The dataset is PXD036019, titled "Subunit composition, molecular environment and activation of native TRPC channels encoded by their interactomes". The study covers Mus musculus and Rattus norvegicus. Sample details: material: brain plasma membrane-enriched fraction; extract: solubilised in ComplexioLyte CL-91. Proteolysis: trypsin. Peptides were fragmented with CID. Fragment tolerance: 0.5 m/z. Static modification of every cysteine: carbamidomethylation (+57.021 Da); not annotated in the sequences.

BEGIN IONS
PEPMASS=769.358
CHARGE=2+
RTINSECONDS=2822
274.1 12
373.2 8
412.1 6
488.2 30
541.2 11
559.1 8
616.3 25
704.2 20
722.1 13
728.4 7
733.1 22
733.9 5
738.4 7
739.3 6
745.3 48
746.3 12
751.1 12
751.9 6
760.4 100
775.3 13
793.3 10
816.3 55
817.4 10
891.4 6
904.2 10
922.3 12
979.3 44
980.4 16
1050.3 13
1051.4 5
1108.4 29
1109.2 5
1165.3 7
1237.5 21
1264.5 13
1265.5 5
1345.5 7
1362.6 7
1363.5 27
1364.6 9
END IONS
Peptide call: ATGAEEYAQ(deam)QDVVR
Confidence in the match: 0.98
Lower-ranked matches: -
Calculated monoisotopic mass: 1536.7056 Da | Explained intensity: 89% | Backbone bonds with an ion: 10 of 13 | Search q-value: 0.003 | From protein: 2',3'-cyclic-nucleotide 3'-phosphodiesterase (Cnp, P13233) | Location: 261-274 | Precursor neutral mass: 1536.701 Da | Residues whose order the peaks leave open: A1-A4
Peak assignments: 274.1 y2; 373.2 y3; 488.2 y4; 616.3 y5; 745.3 y6; 816.3 y7; 979.3 y8; 1108.4 y9; 1237.5 y10; 559.1 b6; 722.1 b7; 793.3 b8; 922.3 b9; 1050.3 b10; 1165.3 b11; 1264.5 b12; 1363.5 b13; 412.1 b5-H2O; 541.2 b6-H2O; 704.2 b7-H2O; 775.3 b8-H2O; 904.2 b9-H2O; 1345.5 b13-H2O; 760.4 precursor-H2O++; 746.3 y6 M+1; 817.4 y7 M+1; 980.4 y8 M+1; 1051.4 b10 M+1; 1109.2 y9 M+1; 1265.5 b12 M+1; 1364.6 b13 M+1